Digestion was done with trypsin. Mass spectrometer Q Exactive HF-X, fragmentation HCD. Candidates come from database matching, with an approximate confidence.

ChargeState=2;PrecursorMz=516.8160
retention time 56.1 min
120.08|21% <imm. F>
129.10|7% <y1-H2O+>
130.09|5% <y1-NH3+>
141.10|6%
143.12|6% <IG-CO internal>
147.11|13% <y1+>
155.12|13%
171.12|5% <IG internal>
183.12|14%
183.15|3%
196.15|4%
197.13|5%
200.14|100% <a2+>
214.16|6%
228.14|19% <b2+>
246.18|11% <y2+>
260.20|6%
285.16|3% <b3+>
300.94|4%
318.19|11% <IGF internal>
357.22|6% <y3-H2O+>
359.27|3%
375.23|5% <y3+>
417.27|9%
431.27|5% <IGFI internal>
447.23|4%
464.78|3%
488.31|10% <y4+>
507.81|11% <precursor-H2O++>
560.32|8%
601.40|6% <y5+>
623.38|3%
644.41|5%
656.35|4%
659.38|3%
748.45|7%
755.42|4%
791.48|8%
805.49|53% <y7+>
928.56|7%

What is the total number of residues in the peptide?
9 residues.

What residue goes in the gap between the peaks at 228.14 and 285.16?
The gap amounts to 57.02; the matching residue is glycine (G) at residue mass 57.02.

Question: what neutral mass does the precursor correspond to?
Using (m/z − 1.00728) × 2, the mass is 1031.617 Da.

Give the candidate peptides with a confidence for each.
NIGFILEVK
Certainty: 0.99
Alternatives: -

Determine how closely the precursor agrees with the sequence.
Calculation gives m/z 516.8080, hence an error of +15.4 ppm.